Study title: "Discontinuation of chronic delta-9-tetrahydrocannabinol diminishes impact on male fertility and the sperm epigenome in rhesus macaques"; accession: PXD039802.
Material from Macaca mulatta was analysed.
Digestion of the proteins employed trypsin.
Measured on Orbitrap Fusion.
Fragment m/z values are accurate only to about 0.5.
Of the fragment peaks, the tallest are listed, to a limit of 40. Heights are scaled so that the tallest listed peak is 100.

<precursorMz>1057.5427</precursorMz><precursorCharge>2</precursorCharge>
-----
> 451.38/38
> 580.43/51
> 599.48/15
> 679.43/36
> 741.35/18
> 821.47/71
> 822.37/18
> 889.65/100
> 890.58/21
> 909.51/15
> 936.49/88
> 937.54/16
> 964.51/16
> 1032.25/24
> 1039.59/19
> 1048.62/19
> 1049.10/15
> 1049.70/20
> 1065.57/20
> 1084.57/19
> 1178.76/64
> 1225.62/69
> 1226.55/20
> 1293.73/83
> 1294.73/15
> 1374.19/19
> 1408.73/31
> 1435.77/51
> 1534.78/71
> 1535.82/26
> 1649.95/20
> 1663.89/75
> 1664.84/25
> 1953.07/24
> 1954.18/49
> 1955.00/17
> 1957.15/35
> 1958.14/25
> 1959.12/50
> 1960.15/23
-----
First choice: [+304.2071]-C[+57.0215]LQDDEC[+57.0215]PLVEK[+304.2071], probability 0.99
Chemical formula: C77[13C]14H150N18[15N]4O30S2
Mass error: +1.3 ppm
Intensity explained: 73%
Bonds covered: 9 of 11
Order not fixed by the main ion series: L2-Q3, P8-L9
Identified fragments: 889.65 y5, 936.49 b5, 1293.73 y8, 1663.89 b11, 821.47 b4, 1534.78 b10, 1225.62 b7, 1178.76 y7, 580.43 y2, 1435.77 b9, 451.38 y1, 679.43 y3, 1408.73 y9, 1535.82 b10 isotope, 1664.84 b11 isotope, 890.58 y5 isotope, 1649.95 y11, 1049.70 y6, 1226.55 b7 isotope, 1065.57 b6, 1048.62 p-H2O 2+, 822.37 b4 isotope, 937.54 b5 isotope, 1294.73 y8 isotope